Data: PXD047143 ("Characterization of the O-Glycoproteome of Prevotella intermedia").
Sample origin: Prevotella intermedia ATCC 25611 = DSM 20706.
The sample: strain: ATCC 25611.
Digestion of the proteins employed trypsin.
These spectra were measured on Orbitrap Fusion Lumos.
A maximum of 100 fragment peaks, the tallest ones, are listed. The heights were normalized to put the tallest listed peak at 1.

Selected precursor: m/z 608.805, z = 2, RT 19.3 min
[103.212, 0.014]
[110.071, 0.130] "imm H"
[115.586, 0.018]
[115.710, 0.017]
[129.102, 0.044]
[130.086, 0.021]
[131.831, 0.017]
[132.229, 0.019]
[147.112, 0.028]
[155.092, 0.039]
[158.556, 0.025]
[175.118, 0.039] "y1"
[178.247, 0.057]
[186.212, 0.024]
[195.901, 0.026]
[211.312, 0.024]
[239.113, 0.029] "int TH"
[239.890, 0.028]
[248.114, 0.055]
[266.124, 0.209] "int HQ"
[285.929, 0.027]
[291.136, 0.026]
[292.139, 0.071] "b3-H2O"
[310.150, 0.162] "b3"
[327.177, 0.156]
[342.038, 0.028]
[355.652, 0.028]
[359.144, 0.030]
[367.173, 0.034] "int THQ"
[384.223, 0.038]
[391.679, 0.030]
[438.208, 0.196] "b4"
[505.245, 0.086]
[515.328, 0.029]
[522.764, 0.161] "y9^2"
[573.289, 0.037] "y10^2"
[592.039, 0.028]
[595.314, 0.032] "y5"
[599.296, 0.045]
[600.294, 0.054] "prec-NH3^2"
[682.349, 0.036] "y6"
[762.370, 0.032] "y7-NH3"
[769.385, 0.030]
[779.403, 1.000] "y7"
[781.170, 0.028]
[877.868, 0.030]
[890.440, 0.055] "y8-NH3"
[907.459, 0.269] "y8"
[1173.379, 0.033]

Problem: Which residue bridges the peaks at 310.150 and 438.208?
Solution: The spacing comes out at 128.058. That corresponds to glutamine (Q), residue mass 128.059.

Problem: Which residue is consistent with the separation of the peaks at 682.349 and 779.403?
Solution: Observed 97.054, residue mass 97.053, matched to proline (P).

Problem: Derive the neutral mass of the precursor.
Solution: 1215.595 Da, calculated as (m/z − 1.00728) × 2.

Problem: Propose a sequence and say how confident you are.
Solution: ATHQPSGTVYR, secure

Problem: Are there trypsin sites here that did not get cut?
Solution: Zero missed sites.

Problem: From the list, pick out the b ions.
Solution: b3 and b4.

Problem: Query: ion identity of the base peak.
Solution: m/z 779.403 corresponds to y7, i.e. the last 7 residues (PSGTVYR), charge 1+.